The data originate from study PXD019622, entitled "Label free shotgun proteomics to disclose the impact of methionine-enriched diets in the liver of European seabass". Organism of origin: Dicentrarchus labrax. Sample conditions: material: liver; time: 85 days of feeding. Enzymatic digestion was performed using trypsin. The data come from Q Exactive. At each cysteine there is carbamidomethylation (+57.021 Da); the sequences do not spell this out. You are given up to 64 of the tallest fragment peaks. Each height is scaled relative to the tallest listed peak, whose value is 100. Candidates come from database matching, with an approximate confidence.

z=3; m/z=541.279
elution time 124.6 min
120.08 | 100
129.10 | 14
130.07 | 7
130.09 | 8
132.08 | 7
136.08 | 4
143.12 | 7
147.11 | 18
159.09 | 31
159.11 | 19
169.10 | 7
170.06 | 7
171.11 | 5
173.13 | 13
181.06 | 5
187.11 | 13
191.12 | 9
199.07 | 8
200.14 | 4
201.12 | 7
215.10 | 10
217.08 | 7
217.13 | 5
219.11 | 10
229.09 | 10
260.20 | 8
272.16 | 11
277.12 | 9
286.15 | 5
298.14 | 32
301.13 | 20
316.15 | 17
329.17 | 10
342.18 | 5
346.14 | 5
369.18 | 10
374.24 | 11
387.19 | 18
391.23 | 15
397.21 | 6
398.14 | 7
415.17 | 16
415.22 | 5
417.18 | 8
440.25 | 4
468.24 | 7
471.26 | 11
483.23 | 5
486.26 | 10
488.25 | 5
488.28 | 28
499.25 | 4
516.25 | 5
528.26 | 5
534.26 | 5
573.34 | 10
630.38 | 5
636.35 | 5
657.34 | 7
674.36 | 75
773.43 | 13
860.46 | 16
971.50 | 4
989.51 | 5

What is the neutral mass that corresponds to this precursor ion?
Taking the proton mass 1.00728 off the m/z and then multiplying by 3 gives 1620.815 Da.

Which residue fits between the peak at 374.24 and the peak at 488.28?
The match is asparagine (N): gap 114.04, residue mass 114.04.

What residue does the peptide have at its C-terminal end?
It is lysine (K).

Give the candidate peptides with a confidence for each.
VDTVAFESVWNNIK, probability 99%

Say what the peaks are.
[(120.08, "imm(F)"), (129.10, "y1-H2O"), (130.09, "y1-NH3"), (143.12, "internal VA-CO"), (147.11, "y1"), (159.09, "imm(W)"), (171.11, "internal VA"), (173.13, "internal TV-CO"), (187.11, "a2"), (191.12, "internal AF-CO"), (199.07, "internal DT-H2O"), (201.12, "internal TV"), (215.10, "b2"), (217.08, "internal DT"), (219.11, "internal AF"), (229.09, "internal NN"), (260.20, "y2"), (272.16, "internal TVA"), (277.12, "internal FE"), (286.15, "internal VW"), (298.14, "b3-H2O"), (301.13, "internal WN"), (316.15, "b3"), (329.17, "y5-NH3++"), (342.18, "internal NNI"), (374.24, "y3"), (387.19, "internal DTVA"), (397.21, "b4-H2O"), (415.17, "internal WNN"), (415.22, "b4"), (468.24, "b5-H2O"), (471.26, "y4-NH3"), (486.26, "b5"), (488.28, "y4"), (528.26, "internal WNNI"), (657.34, "y5-NH3"), (674.36, "y5"), (773.43, "y6"), (860.46, "y7"), (971.50, "y8-H2O"), (989.51, "y8")]